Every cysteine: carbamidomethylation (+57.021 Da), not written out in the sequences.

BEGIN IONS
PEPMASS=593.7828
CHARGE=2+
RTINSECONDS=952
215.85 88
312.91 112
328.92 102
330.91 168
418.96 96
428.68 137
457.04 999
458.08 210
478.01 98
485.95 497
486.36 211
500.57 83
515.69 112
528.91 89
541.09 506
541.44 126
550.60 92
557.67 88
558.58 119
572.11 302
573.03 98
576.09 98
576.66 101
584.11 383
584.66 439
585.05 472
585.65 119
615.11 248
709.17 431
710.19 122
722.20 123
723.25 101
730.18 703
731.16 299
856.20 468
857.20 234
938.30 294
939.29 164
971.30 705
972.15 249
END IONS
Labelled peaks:
- 457.04: y4
- 971.30: y8
- 730.18: b6
- 485.95: y8^2
- 585.05: precursor-18^2
- 856.20: y7
- 709.17: y6
- 572.11: y5
- 731.16: b6 iso1
- 972.15: y8 iso1
- 615.11: b5
- 857.20: y7 iso1
- 458.08: y4 iso1
- 330.91: b3
- 428.68: y7^2
- 710.19: y6 iso1
- 312.91: b3-18
- 328.92: y3
- 573.03: y5 iso1
- 478.01: b4
- 215.85: b2
Putative peptide: SKDFHDQGPR - near certain
PTMs: none; Precursor mass error: -1.4 ppm; Precursor neutral mass: 1185.551 Da

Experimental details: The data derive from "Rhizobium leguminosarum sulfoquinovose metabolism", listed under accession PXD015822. Sample: Rhizobium cf. leguminosarum. Recorded for this sample: material: whole cell lysate; treatment: sulfoquinovose. Cleavage enzyme: trypsin. The mass spectrometer used was LTQ Orbitrap Elite, with CID as the fragmentation method. Fragment tolerance: 0.5 m/z.